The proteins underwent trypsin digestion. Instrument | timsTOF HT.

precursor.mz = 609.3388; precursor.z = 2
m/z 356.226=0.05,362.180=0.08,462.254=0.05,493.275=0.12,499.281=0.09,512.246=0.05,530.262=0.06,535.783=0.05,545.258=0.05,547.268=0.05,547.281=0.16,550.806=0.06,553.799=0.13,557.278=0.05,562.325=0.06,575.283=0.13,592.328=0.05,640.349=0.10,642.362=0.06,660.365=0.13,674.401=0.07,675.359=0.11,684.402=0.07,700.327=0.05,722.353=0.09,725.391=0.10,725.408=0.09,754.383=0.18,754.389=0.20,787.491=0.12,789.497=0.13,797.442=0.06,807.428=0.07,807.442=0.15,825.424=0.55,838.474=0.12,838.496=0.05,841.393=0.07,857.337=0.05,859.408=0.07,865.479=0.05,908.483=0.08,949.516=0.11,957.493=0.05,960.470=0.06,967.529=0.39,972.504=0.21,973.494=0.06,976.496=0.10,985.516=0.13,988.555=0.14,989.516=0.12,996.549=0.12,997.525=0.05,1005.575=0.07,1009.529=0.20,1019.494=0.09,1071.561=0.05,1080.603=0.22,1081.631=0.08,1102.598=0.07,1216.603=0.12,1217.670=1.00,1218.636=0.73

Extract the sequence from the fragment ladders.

From precursor m/z 609.3388 and charge 2+, the neutral mass comes to 1216.663 Da.

y-ion series, C-terminus onward, starting at 19.018 (water plus a proton):
y? 725.391: +706.373 = an unresolved gap
y? 838.474: +113.083 = L/I
y? 967.529: +129.055 = E
y? 1080.603: +113.074 = L/I
From the last y ion up to MH+: 137.07 = H

Reading from the N-terminal end, the b series starts at a proton (1.007):
b? 493.275: +492.268 = an unresolved gap
b? 640.349: +147.074 = F
b? 754.389: +114.040 = N
b? 825.424: +71.035 = A
b? 972.504: +147.080 = F
b? 1071.561: +99.057 = V
Mass difference, last b ion to MH+ minus H2O: 128.10 = K

Sequence matched: HIELFNAFVK (theoretical mass 1216.660 Da). The mass differences alone cannot distinguish L from I.

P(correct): 99%
What each peak is: p = 1217.670 | b7 = 825.424 | y8 = 967.529 | y9 = 1080.603 | b8 = 972.504 | b6 = 754.389 | b4 = 493.275 | y7 = 838.474 | y8-H2O = 949.516 | y6 = 725.391 | b5 = 640.349 | b3-H2O = 362.180 | b7-H2O = 807.428 | b9 = 1071.561
Likely interfering peptide: LPTTFISIDGR/2 at m/z 610.34, with y5 = 547.281 | y6 = 660.365 | y8 = 908.483 | y9 = 1009.529